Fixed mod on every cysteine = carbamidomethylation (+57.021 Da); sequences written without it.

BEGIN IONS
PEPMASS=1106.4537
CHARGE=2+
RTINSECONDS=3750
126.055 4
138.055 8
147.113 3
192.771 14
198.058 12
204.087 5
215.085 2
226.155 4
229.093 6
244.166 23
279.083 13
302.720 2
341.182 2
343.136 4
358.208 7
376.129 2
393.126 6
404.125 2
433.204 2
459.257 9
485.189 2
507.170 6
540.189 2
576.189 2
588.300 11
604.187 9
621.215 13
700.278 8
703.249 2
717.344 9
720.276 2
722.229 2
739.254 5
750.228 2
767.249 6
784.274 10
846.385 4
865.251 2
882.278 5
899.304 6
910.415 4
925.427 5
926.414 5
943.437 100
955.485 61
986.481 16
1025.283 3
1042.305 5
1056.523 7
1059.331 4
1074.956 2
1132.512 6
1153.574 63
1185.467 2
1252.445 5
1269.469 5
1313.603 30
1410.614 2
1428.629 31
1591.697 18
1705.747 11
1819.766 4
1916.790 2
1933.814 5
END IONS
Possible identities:
1) MM[Oxidation]NNNYDCPLPEEETNPK: 0.75
2) M[Oxidation]MNNNYDCPLPEEETNPK: 0.25
Protein's organism: Homo sapiens
Matched peaks for the first candidate: 943.437 is y8, 1153.574 is y10, 1428.629 is y12, 1313.603 is y11, 244.166 is y2, 1591.697 is y13, 279.083 is b2, 621.215 is b5, 588.300 is y5, 1705.747 is y14, 784.274 is b6, 604.187 is b5-NH3, 459.257 is y4, 717.344 is y6, 700.278 is internal PEEETN, 1056.523 is y9, 358.208 is y3, 899.304 is b7, 767.249 is b6-NH3, 393.126 is b3, 229.093 is internal NN, 507.170 is b4, 925.427 is y8-H2O, 1252.445 is b10-NH3, 926.414 is y8-NH3, 1269.469 is b10, 1042.305 is b8-NH3, 882.278 is b7-NH3, 1933.814 is y16, 1059.331 is b8, 846.385 is y7, 1819.766 is y15, 343.136 is internal NNN, 226.155 is y2-H2O, 147.113 is y1, 720.276 is b6-CH4SO, 485.189 is internal PEEE, 1916.790 is y16-NH3, 215.085 is b2-CH4SO, 341.182 is y3-NH3, 1410.614 is y12-H2O, 376.129 is internal M[Oxidation]NN

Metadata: The sample is from Homo sapiens. Experimental condition: material: saliva; clinical group: healthy; fraction: 7. Protein cleavage by trypsin. Frag. method: HCD.